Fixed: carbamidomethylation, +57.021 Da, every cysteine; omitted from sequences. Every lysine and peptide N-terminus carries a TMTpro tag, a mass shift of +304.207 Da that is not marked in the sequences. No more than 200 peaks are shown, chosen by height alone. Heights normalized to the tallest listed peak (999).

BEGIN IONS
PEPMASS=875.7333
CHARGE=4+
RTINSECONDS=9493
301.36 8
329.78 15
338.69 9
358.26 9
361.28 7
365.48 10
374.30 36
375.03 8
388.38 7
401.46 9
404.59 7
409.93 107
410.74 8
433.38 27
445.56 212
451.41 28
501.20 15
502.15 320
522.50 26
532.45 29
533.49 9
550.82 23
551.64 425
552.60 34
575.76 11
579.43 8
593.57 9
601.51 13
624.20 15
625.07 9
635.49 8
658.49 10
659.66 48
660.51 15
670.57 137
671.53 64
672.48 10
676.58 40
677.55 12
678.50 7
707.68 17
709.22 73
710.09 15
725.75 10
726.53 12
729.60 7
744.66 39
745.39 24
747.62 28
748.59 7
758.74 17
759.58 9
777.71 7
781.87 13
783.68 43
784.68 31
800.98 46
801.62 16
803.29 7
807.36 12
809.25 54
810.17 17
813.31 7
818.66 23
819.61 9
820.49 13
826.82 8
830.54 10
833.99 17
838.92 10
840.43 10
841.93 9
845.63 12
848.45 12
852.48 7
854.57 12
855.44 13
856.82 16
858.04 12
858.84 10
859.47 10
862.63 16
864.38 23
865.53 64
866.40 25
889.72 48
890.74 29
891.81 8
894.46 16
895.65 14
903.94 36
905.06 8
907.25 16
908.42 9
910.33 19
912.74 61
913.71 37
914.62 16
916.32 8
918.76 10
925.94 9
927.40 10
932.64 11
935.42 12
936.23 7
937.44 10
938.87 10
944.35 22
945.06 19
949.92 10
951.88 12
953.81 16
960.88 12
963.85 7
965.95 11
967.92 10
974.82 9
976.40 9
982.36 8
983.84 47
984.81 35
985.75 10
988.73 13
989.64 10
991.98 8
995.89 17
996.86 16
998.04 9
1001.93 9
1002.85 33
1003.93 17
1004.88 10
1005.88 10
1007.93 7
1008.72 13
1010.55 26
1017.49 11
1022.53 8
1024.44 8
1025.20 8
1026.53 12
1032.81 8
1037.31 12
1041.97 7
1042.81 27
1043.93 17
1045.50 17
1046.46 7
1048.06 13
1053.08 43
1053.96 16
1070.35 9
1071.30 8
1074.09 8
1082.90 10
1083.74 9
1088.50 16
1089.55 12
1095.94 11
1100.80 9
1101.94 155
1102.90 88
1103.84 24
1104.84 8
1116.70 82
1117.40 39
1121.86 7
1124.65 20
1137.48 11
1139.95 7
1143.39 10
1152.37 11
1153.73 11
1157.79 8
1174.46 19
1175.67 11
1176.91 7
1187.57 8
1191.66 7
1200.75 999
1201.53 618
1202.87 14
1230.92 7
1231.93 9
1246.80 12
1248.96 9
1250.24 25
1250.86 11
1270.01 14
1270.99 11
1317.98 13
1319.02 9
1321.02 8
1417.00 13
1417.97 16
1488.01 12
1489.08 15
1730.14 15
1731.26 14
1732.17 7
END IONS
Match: QVSGAAALVPAPSGPDSGQPLAAAVAELPVLDAR
Confidence in the match: fairly confident
Chemical formula: C148[13C]7H256N40[15N]2O49
Monoisotopic mass: 3498.9007 Da
Matched intensity: 31%
Bonds covered: 12 of 33
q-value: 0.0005
Protein: Peroxiredoxin-like 2C (PRXL2C, Q7RTV5)
Residues: 10-43
Identified fragments: b6++ = 409.93, b1+ = 433.38, b7++ = 445.56, b8++ = 502.15, b2+ = 532.45, b2+ M+1 = 533.49, b9++ = 551.64, y6+ = 670.57, y6+ M+1 = 671.53, b4+ = 676.58, b4+ M+1 = 677.55, b5+ = 747.62, b5+ M+1 = 748.59, y7+ = 783.68, b6+ = 818.66, b6+ M+1 = 819.61, y8+ = 912.74, y8+ M+1 = 913.71, y9+ = 983.84, b8+ = 1002.85, b8+ M+1 = 1003.93, b9+ = 1101.94, b9+ M+1 = 1102.90

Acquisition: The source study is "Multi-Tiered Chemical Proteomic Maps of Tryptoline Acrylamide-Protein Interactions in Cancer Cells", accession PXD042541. The sample derives from Homo sapiens. Sample conditions: strain: Ramos; material: cells. The protein sample was treated with trypsin for digestion. Peptide fragmentation: CID. Fragment masses are of low resolution, good to about 0.5 m/z.